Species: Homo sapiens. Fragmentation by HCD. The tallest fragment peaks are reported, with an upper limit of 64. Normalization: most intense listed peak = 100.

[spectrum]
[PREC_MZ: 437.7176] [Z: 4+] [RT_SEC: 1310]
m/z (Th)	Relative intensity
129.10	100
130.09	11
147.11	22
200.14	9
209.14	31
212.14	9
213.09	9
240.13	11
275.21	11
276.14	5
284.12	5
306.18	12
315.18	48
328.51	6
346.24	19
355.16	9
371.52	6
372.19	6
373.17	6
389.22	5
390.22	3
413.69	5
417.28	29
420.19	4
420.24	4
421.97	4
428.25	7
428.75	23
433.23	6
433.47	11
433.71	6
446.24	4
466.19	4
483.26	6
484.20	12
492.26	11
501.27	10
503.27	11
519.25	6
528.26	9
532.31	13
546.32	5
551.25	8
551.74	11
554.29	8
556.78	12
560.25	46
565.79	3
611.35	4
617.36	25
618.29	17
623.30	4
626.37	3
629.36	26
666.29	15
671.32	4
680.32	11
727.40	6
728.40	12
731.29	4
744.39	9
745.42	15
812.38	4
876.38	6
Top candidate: KM[Oxidation]LGGDEEKDPDAAKK 99%
PTMs: oxidation on M2
Chemical formula: C72H122N20O28S
Calculated monoisotopic mass: 1746.8458 Da
Precursor mass error: -2.6 ppm
Backbone bonds with an ion: 14 of 15
Source protein: Complexin-1 (CPLX1, O14810)
Location: 18-33
Organism: Homo sapiens
Neutral mass: 1746.841 Da
Stretches of unproven order: K1-M2
Fragment matches:
  129.10 y1-18
  130.09 y1-17
  147.11 y1
  200.14 internal AK
  209.14 y4^2+
  212.14 b2-64
  213.09 internal DP
  275.21 y2
  276.14 b2
  284.12 internal PDA
  306.18 y6-18^2+
  315.18 y6^2+
  346.24 y3
  355.16 internal PDAA
  372.19 b3-17
  373.17 internal EKD
  389.22 b3
  417.28 y4
  433.47 prec-17^4+
  433.71 prec-17^4+ isotope
  446.24 b4
  483.26 internal PDAAK
  492.26 y9-18^2+
  501.27 y9^2+
  503.27 b5
  532.31 y5
  551.25 b10-18^2+
  551.74 b10-17^2+
  554.29 b6-64
  556.78 y10-18^2+
  560.25 b10^2+
  565.79 y10^2+
  611.35 y6-18
  618.29 b6
  623.30 y11^2+
  629.36 y6
  666.29 b12^2+
  671.32 y13-18^2+
  680.32 y13^2+
  744.39 y7
  876.38 b8